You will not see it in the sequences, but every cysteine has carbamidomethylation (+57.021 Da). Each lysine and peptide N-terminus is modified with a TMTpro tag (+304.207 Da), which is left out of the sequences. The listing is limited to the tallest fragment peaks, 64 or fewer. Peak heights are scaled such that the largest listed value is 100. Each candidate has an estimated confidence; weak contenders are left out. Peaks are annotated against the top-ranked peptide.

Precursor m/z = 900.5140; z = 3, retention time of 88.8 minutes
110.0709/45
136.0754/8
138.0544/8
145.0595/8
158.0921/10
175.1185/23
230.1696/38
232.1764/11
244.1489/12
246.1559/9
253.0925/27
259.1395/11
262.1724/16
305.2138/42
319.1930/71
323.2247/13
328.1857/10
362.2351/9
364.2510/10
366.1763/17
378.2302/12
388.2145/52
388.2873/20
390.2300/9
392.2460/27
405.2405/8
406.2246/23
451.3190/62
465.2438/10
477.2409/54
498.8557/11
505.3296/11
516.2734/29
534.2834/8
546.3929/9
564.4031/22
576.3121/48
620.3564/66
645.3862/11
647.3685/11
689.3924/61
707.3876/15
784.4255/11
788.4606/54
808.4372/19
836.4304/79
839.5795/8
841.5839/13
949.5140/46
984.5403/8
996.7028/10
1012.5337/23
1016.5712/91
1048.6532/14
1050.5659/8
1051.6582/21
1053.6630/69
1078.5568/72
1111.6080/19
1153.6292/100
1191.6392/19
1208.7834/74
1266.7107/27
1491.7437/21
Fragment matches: 451.3190 = y1; 564.4031 = y2; 996.7028 = y3; 498.8557 = y3 2+; 1208.7834 = y5; 392.2460 = b1; 505.3296 = b2; 620.3564 = b3; 707.3876 = b4; 836.4304 = b5; 949.5140 = b6; 1078.5568 = b7; 1191.6392 = b8; 1491.7437 = b11; 546.3929 = y2-H2O; 364.2510 = a1; 808.4372 = a5; 1050.5659 = a7; 645.3862 = internal PDK; 305.2138 = intact tag
Putative IDs:
#1 SLDSELEIANDPDKIK (confidence 99%)
Mods: only the fixed ones
Elemental formula: C100[13C]21H202N22[15N]6O39
Theoretical neutral mass: 2698.5211 Da
Backbone bonds with an ion: 12 of 15
Protein: Dystonin (Dst, Q91ZU6)
Residues: 6548-6563
Precursor neutral mass: 2698.520 Da
Order not fixed by the main ion series: A9-D11, P12-D13

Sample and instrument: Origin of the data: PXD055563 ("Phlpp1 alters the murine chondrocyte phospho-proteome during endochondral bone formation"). The sample was taken from Mus musculus. Recorded for this sample: material: chondrocytes; extract: total protein (unenriched); fraction: 10. For digestion, trypsin was used. The data come from Orbitrap Fusion Lumos.